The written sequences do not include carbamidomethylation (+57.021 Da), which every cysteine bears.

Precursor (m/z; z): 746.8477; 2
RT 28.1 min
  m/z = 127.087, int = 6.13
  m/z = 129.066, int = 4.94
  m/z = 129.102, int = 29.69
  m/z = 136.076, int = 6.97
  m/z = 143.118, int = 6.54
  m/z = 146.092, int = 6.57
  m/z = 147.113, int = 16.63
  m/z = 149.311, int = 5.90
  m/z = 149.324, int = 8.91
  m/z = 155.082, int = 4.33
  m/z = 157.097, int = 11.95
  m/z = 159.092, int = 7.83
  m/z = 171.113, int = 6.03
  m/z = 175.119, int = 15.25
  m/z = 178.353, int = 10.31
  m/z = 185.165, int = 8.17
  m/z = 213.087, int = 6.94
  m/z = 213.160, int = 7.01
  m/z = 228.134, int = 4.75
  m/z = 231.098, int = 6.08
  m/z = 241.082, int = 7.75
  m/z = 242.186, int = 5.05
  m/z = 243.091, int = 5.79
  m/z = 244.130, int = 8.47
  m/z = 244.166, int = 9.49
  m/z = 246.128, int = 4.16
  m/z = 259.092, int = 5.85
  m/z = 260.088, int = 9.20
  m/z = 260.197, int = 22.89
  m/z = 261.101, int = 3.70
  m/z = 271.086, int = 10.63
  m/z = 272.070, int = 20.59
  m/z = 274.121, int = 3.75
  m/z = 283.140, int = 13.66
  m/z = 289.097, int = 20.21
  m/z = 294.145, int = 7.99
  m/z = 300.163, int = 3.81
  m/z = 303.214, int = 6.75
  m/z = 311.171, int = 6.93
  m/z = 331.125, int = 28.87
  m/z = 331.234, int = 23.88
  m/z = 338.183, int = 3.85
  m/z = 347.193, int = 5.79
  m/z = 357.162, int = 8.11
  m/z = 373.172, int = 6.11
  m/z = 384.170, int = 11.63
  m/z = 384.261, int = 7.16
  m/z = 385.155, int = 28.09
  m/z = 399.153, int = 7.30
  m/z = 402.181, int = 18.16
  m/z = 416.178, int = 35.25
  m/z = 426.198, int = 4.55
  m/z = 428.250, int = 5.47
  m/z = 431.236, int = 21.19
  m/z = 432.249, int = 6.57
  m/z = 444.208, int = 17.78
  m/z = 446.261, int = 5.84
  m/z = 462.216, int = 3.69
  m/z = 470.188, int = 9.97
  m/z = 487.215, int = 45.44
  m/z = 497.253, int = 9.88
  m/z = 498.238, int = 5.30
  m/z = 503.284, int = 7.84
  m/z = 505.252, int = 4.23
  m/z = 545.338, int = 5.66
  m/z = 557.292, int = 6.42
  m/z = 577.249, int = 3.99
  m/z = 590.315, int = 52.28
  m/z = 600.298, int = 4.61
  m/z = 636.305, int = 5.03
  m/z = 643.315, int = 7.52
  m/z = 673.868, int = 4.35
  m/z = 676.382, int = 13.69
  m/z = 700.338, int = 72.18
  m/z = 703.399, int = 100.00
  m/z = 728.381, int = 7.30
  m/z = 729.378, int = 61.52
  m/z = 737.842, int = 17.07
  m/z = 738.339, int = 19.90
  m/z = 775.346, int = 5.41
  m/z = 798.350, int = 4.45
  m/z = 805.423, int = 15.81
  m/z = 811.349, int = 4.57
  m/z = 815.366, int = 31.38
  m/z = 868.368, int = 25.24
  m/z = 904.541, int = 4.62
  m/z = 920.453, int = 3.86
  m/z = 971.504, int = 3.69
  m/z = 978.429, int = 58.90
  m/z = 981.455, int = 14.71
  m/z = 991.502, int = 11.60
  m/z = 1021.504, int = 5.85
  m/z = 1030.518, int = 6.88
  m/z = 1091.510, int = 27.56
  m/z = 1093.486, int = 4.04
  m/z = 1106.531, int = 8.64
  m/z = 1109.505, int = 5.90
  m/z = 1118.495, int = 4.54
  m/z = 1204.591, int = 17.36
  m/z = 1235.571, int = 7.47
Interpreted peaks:
175.119,y1+
431.236,y4+
643.315,y6+
700.338,y7+
815.366,y8+
978.429,y9+
1091.510,y10+
1204.591,y11+
289.097,b2+
402.181,b3+
271.086,b2-H2O+
272.070,b2-NH3+
384.170,b3-H2O+
385.155,b3-NH3+
497.253,b4-H2O+
498.238,b4-NH3+
775.346,b6-H2O+
261.101,a2+
737.842,prec-H2O++
738.339,prec-NH3++
136.076,Imm-Y
Peptide: QCLIYDGPDANAR (secure)
Mods: only the fixed ones | Molecular formula: C62H97N19O22S | Error: +2.2 ppm | Bonds covered: 8 of 12 | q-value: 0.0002 | Precursor neutral mass: 1491.681 Da | Order not shown by the fragments: Q1-C2, P8-D9, A10-A12

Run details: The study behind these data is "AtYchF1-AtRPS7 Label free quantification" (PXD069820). The material is from Arabidopsis thaliana. Recorded for this sample: material: whole seedlings; time: 11 days old. The digestion used trypsin. Run on Orbitrap Fusion Lumos, fragmented with HCD.